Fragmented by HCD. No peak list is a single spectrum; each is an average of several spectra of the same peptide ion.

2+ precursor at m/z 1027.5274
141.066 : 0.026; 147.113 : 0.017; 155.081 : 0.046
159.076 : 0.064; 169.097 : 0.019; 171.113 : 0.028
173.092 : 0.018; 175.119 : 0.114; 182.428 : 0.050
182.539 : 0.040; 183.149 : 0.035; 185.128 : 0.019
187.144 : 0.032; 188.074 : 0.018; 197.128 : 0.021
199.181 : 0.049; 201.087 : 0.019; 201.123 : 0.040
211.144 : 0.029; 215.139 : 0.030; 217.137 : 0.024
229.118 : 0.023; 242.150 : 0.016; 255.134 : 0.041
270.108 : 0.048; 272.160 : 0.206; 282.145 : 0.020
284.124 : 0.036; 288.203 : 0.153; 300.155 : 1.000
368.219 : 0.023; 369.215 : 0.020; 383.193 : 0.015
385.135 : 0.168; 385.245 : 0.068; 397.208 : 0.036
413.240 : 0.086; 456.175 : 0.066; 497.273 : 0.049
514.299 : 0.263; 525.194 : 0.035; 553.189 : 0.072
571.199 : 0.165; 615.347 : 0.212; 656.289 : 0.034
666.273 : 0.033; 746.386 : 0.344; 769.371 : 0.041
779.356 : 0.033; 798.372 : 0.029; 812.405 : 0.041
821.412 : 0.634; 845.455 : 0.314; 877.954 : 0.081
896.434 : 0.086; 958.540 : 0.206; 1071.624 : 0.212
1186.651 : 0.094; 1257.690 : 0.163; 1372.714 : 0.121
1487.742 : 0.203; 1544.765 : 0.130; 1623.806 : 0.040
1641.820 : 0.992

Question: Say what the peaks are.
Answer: 175.119: y1, 288.203: y2, 514.299: y4, 615.347: y5, 746.386: y6, 845.455: y7, 958.540: y8, 1071.624: y9, 1186.651: y10, 1257.690: y11, 1372.714: y12, 1487.742: y13, 1544.765: y14, 1641.820: y15, 821.412: y15(2+), 877.954: y16(2+), 300.155: b3, 413.240: b4, 497.273: y4-NH3, 1623.806: y15-H2O, 812.405: y15-H2O(2+), 282.145: b3-H2O, 779.356: b8-H2O, 159.076: a2, 272.160: a3, 385.245: a4, 155.081: int(PG), 183.149: int(LP-CO), 201.123: int(DL-CO), 211.144: int(LP), 229.118: int(DL), 270.108: int(PGN[Deamidated]), 383.193: int(LPGN[Deamidated]), 385.135: int(PGN[Deamidated]D), 456.175: int(PGN[Deamidated]DA), 571.199: int(PGN[Deamidated]DAD)

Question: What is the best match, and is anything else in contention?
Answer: GEILPGN[Deamidated]DADLLVMTPELR
Chance of being right: 0.99
Not ruled out: none

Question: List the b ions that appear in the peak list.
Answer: b3 and b4.

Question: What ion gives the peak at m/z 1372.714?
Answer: The peak at m/z 1372.714 comes from y12, that is, the last 12 residues (DADLLVMTPELR), charge 1+.

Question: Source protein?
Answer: Isoaspartyl dipeptidase (iadA, P39377), residues 346 to 364.